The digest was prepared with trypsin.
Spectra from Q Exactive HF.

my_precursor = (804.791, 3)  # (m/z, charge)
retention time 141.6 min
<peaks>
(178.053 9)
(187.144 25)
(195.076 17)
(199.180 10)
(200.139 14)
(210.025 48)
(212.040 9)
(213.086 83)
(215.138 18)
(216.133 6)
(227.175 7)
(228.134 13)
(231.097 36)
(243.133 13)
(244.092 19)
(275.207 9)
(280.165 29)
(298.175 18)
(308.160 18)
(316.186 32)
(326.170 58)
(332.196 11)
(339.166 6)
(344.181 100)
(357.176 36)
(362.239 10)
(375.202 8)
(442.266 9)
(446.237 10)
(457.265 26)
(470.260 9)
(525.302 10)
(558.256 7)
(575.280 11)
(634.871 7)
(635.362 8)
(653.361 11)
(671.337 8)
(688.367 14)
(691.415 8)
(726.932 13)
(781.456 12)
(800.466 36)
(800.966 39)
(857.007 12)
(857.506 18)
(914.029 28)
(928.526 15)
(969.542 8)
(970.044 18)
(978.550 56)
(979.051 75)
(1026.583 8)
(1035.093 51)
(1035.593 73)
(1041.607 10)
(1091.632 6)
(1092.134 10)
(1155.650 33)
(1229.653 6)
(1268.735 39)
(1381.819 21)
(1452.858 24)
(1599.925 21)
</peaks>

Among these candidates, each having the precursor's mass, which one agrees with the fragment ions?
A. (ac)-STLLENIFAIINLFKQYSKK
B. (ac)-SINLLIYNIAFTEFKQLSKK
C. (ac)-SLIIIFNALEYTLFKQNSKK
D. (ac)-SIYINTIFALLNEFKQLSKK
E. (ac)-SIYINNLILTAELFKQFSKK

Answer: A

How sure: confident, 99%
Assigned peaks: TL-CO internal = 187.14; LL-CO internal = 199.18; NI-CO internal = 200.14; b2-H2O = 213.09; TL internal = 215.14; SK internal = 216.13; LL internal = 227.18; NI internal = 228.13; b2 = 231.10; LE internal = 243.13; EN internal = 244.09; y2 = 275.21; a3 = 316.19; b3-H2O = 326.17; IFA internal = 332.20; LEN-H2O internal = 339.17; b3 = 344.18; LEN internal = 357.18; y3 = 362.24; NIF internal = 375.20; NIFA internal = 446.24; b4 = 457.27; LLEN internal = 470.26; y4 = 525.30; y10 2+ = 634.87; y5 = 653.36; y11 2+ = 691.42; y12 2+ = 726.93; y6 = 781.46; y13 2+ = 800.47; y13 2+ M+1 = 800.97; y14 2+ = 857.01; y14 2+ M+1 = 857.51; y15 2+ = 914.03; y7 = 928.53; y16-H2O 2+ = 969.54; y16-NH3 2+ = 970.04; y16 2+ = 978.55; y16 2+ M+1 = 979.05; y17-NH3 2+ = 1026.58; y17 2+ = 1035.09; y17 2+ M+1 = 1035.59; y8 = 1041.61; y18 2+ = 1091.63; y18 2+ M+1 = 1092.13; y9 = 1155.65; y10 = 1268.74; y11 = 1381.82; y12 = 1452.86; y13 = 1599.93